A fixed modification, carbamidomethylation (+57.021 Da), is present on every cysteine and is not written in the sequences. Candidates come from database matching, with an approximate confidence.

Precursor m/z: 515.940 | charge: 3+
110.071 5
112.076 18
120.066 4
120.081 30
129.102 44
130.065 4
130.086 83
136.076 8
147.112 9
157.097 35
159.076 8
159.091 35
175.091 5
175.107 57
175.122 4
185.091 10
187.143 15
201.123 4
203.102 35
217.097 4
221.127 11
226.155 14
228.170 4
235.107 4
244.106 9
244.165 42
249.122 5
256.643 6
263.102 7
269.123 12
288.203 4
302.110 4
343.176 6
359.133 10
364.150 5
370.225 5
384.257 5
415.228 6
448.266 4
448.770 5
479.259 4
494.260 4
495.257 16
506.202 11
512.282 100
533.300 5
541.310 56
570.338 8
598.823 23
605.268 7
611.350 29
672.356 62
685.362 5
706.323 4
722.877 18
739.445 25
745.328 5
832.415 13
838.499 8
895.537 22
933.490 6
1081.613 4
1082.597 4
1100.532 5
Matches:
1. TTFDWGVKVPGNPK: confident
Modifications: none
Calculated mass: 1544.7987 Da
Matched intensity: 84%
Bond coverage: 11 of 13
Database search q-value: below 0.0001
From protein: Methionine--tRNA ligase (metG, A0ABM5M3D2)
Protein positions: 221-234
Measured neutral mass: 1544.798 Da
Stretches of unproven order: G6-V7, G11-N12
Assigned peaks: {"120.081": "imm F", "129.102": "y_1-18", "130.086": "y_1-17", "147.112": "y_1", "157.097": "int GV", "159.091": "imm W", "175.107": "a_2", "185.091": "b_2-18", "203.102": "b_2", "221.127": "int TF-28", "226.155": "y_2-18", "228.170": "int VK", "235.107": "int FD-28", "244.106": "int WG", "244.165": "y_2", "249.122": "int TF", "256.643": "y_5^2", "263.102": "int FD", "269.123": "int PGN", "302.110": "int DW", "343.176": "int WGV", "359.133": "int DWG", "364.150": "int TFD", "370.225": "y_7^2", "384.257": "int GVKV", "415.228": "y_4", "448.266": "y_9^2", "495.257": "y_5-17", "506.202": "int FDWG", "512.282": "y_5", "541.310": "y_10^2", "598.823": "y_11^2", "611.350": "y_6", "672.356": "y_12^2", "722.877": "y_13^2", "739.445": "y_7", "895.537": "y_9", "1081.613": "y_10"}

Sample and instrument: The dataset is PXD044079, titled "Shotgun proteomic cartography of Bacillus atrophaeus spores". Organism(s): Bacillus atrophaeus ATCC 9372. Shotgun proteomics was used to catalogue the proteome of Bacillus atrophaeus spores, a biological indicator used to test decontamination procedures. Four spore protein samples were analysed. Sample conditions: strain: ATCC 9372; material: spores; extract: SDS-PAGE single band, trypsin digest. Proteins were digested with trypsin. The mass spectrometer was Q Exactive HF.